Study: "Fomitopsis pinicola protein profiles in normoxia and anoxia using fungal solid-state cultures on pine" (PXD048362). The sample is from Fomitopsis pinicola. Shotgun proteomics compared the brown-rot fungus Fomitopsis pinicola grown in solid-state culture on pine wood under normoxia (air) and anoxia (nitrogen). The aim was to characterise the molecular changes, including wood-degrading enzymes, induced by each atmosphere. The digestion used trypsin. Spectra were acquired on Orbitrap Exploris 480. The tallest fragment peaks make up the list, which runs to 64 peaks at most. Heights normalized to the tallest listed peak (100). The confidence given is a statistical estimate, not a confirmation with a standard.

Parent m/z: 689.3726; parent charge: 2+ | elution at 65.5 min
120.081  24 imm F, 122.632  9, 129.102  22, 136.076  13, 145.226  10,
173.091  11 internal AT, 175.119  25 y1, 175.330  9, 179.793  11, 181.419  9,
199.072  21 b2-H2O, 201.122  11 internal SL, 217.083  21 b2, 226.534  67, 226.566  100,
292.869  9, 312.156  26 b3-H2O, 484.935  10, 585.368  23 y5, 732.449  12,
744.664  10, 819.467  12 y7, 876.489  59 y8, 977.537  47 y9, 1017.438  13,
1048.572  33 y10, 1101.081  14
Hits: {"ESLATGSFPITVR": "very strong"}
PTMs: none; Formula: C61H100N16O20; Theoretical neutral mass: 1376.7300 Da; Matched intensity: 50%; Measured neutral mass: 1376.731 Da